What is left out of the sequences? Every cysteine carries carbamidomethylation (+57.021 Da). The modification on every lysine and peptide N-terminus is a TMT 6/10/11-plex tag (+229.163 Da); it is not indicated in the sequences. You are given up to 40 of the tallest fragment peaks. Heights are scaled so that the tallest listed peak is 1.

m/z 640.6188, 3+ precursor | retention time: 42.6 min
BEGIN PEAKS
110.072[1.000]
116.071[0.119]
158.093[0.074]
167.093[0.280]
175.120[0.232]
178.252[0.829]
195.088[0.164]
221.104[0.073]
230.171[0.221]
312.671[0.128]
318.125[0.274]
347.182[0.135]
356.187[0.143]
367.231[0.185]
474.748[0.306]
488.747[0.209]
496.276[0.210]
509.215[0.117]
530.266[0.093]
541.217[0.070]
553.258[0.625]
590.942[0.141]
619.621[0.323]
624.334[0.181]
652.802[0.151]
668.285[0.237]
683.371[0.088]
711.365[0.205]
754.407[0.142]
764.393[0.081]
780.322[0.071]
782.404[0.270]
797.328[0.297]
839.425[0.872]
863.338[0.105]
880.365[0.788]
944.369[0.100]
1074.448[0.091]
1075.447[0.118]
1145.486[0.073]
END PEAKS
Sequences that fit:
1. HEQSAGHM[Oxidation]EDAFCR | 99%
Chemical formula: C75[13C]4H119N24[15N]O27S2 | Theoretical neutral mass: 1918.8253 Da | Mass error: +4.8 ppm | Explained intensity: 77% | Backbone bonds with an ion: 11 of 13 | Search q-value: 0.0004 | Measured neutral mass: 1918.835 Da | Order not fixed by the main ion series: A11-C13
Fragment annotation: 110.072 is imm(H), 158.093 is y1-NH3, 167.093 is GH-CO internal, 175.120 is y1, 195.088 is GH internal, 230.171 is whole tag, 312.671 is b3++, 318.125 is y2-NH3, 347.182 is b4-H2O++, 356.187 is b4++, 367.231 is b1, 488.747 is b7++, 496.276 is b2, 509.215 is y8-CH4SO++, 541.217 is y8++, 553.258 is y4, 624.334 is b3, 668.285 is y5, 683.371 is a4, 711.365 is b4, 754.407 is a5, 764.393 is b5-H2O, 782.404 is b5, 797.328 is y6, 839.425 is b6, 880.365 is y7-CH4SO, 944.369 is y7, 1074.448 is y9-CH4SO, 1075.447 is y9-CH4SO 13C, 1145.486 is y10-CH4SO

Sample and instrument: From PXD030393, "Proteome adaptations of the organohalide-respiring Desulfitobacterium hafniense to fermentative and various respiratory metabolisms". The sample was taken from Desulfitobacterium hafniense DCB-2. Sample details: strain: DCB-2; material: cells; extract: OFF-Gel peptide fraction; fraction: 04. The protease here was trypsin. Fragmentation by HCD; spectra measured on Orbitrap Fusion Lumos.